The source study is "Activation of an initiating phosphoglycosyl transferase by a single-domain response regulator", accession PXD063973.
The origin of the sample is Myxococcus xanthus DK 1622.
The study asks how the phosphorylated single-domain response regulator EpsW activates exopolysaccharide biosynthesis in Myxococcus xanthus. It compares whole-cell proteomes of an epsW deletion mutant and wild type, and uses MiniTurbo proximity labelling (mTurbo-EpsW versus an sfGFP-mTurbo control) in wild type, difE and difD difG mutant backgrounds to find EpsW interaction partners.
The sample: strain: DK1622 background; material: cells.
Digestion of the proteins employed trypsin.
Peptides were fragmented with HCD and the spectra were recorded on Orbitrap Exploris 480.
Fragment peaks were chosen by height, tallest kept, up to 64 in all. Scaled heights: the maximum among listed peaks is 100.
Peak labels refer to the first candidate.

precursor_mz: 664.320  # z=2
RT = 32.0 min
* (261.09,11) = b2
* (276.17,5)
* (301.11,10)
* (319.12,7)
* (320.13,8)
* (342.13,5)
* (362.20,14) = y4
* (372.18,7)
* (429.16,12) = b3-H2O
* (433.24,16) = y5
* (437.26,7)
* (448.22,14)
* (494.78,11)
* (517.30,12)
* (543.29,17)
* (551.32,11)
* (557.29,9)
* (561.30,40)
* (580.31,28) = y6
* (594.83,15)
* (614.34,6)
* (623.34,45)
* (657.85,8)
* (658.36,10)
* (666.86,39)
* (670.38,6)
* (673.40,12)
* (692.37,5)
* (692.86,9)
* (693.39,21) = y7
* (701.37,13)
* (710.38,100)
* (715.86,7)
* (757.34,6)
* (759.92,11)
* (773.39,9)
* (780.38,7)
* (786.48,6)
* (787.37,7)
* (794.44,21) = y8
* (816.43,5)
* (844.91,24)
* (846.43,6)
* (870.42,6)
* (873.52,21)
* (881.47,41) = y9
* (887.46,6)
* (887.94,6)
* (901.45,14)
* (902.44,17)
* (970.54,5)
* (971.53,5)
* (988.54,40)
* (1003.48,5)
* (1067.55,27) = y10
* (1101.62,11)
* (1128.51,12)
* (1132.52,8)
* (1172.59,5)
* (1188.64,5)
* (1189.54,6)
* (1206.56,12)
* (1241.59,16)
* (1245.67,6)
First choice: EMWSTLFAGASK
Confidence in the match: high
PTMs: none | Backbone bonds with an ion: 7 of 11 | Source protein: Heat shock protein 70 family protein (MXAN_5323, Q1D1K0) | Location: 658-669
Probable co-eluting peptide: DGFKLPDETEGKIEELVSSGSIDSIRPTATK/5 at m/z 664.74, with 320.13 b3, 448.22 b4, 517.30 y5, 561.30 b5, 658.36 b6, 673.40 y6, 786.48 y7, 873.52 y8, 988.54 y9, 1003.48 b9, 1132.52 b10, 1189.54 b11